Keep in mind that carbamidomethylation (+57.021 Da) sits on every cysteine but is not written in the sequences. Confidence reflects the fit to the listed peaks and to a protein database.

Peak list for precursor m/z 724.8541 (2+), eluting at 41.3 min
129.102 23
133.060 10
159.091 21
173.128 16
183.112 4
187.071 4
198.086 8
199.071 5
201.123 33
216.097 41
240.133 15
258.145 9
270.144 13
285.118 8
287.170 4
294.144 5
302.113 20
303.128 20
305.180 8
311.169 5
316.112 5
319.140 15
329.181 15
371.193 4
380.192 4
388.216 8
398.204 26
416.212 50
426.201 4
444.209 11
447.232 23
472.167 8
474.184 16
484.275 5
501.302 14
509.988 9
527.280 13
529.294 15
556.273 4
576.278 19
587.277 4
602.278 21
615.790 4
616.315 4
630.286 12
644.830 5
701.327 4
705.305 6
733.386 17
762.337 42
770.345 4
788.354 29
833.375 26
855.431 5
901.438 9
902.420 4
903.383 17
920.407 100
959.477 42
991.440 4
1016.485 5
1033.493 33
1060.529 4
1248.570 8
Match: LSSQISAGEEKWN [99%]
Precursor error: -0.5 ppm; Intensity explained: 69%; Protein: Protein LYRIC (MTDH, Q86UE4); Residues: 293-305; Residues whose order the peaks leave open: L1-S2, S3-Q4, G8-E9
Peaks accounted for: 920.407 = y8, 416.212 = b4, 762.337 = y6, 216.097 = int. SQ, 201.123 = b2, 1033.493 = y9, 398.204 = b4-H2O, 833.375 = y7, 447.232 = y3, 159.091 = immonium W, 302.113 = y2-NH3, 303.128 = int. SSQ, 576.278 = y4, 903.383 = y8-NH3, 173.128 = a2, 329.181 = int. SQI, 529.294 = b5, 319.140 = y2, 240.133 = int. EK-H2O, 501.302 = a5, 270.144 = b3-H2O, 444.209 = int. GEEK, 133.060 = y1, 258.145 = int. EK, 285.118 = int. SSQ-H2O, 198.086 = int. SQ-H2O, 388.216 = a4, 1248.570 = y11, 311.169 = int. SQI-H2O, 316.112 = int. GEE, 615.790 = y11-H2O^2+, 187.071 = int. GE, 183.112 = b2-H2O

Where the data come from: The biological source of the sample is Homo sapiens. Which fragmentation method? HCD.